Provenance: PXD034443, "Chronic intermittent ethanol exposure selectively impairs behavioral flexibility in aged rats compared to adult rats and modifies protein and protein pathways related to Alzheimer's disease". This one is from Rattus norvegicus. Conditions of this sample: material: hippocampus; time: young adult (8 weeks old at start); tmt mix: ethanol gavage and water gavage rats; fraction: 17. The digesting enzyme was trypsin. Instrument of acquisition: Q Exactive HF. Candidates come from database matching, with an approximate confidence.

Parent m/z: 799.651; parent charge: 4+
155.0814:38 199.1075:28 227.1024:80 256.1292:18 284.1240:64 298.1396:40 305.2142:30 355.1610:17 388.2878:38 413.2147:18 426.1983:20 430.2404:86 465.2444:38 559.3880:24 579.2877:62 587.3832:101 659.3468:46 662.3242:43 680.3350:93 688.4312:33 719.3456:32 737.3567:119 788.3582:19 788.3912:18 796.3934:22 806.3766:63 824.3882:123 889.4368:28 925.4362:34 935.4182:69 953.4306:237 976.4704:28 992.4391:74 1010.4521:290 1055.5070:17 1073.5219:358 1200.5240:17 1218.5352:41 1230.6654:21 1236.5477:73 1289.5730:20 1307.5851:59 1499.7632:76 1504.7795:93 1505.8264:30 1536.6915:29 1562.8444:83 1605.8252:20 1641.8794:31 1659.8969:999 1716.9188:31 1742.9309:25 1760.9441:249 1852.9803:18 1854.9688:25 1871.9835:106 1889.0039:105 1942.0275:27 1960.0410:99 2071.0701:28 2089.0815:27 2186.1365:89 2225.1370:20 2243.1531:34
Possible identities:
1. [TMTpro]-C[Carbamidomethyl]NTGSEGPEAQTPGK[TMTpro]PSTETQPGTR	99%
PTMs: a TMTpro tag on the N-terminus, carbamidomethylation on C1 and a TMTpro tag on K15; Elemental formula: C119[13C]14H217N35[15N]4O49S; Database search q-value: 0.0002; Taxon: Rattus norvegicus; Order not shown by the fragments: T20-Q21, P22-R25
Interpreted peaks: y4 at 430.2404; y6 at 659.3468; y7 at 788.3912; y8 at 889.4368; y9 at 976.4704; y10 at 1073.5219; y11 at 1505.8264; y12 at 1562.8444; y13 at 1659.8969; y14 at 1760.9441; y15 at 1889.0039; y16 at 1960.0410; y17 at 2089.0815; y18 at 2186.1365; y19 at 2243.1531; b1 at 465.2444; b2 at 579.2877; b3 at 680.3350; b4 at 737.3567; b5 at 824.3882; b6 at 953.4306; b7 at 1010.4521; b9 at 1236.5477; b10 at 1307.5851; b12 at 1536.6915; y4-17 at 413.2147; y10-18 at 1055.5070; y13-18 at 1641.8794; y14-18 at 1742.9309; y15-17 at 1871.9835; y16-18 at 1942.0275; y17-18 at 2071.0701; y19-18 at 2225.1370; b3-18 at 662.3242; b4-18 at 719.3456; b5-18 at 806.3766; b6-18 at 935.4182; b7-18 at 992.4391; b9-18 at 1218.5352; b10-18 at 1289.5730; a5 at 796.3934; a6 at 925.4362; internal GP at 155.0814; internal TP at 199.1075; internal PE at 227.1024; internal TPG at 256.1292; internal EGP at 284.1240; internal PEA at 298.1396; internal GPEA at 355.1610; internal PEAQ at 426.1983; internal PGK[TMTpro] at 587.3832; internal TPGK[TMTpro] at 688.4312; intact tag at 305.2142